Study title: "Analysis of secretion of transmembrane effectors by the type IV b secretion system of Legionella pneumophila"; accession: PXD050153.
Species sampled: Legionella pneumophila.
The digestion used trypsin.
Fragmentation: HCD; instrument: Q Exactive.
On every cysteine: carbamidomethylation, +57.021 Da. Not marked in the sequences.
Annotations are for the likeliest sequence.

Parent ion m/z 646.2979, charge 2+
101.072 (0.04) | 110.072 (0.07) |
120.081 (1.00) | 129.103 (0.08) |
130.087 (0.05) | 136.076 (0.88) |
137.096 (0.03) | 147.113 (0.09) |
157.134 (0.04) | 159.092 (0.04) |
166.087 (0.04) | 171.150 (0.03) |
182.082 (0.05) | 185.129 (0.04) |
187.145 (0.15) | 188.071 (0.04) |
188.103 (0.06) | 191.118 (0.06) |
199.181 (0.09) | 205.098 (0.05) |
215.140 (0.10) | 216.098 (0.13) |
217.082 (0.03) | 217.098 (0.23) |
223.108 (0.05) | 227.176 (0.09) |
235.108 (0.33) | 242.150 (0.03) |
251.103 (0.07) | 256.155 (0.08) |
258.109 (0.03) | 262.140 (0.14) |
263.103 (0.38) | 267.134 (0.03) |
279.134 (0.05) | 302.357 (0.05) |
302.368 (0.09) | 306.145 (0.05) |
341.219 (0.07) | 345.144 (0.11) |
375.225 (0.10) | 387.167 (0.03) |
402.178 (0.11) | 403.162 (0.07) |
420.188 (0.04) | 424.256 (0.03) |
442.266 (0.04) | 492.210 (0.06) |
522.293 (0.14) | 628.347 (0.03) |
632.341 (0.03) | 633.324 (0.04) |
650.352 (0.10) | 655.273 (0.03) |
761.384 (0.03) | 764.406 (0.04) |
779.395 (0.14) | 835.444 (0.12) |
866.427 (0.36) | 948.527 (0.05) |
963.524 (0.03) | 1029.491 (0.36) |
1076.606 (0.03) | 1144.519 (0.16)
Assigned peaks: 147.113 y1 +K, 262.140 y2 +D, 375.225 y3 +L, 522.293 y4 +F, 650.352 y5 +Q, 779.395 y6 +E, 866.427 y7 +S, 1029.491 y8 +Y, 1144.519 y9 +D, 263.103 b2 +FD, 129.103 y1-H2O, 130.087 y1-NH3, 632.341 y5-H2O, 633.324 y5-NH3, 761.384 y6-H2O, 235.108 a2, 217.082 internal-SE, 223.108 internal-YS-CO, 251.103 internal-YS, 258.109 internal-EQ, 492.210 internal-SEQF, 101.072 immonium Q, 120.081 immonium F, 136.076 immonium Y
Assignment: FDYSEQFLDK
Probability: 99%
Modified residues: none; Precursor mass error: +3.4 ppm; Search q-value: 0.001; Species: Legionella pneumophila; Precursor neutral mass: 1290.581 Da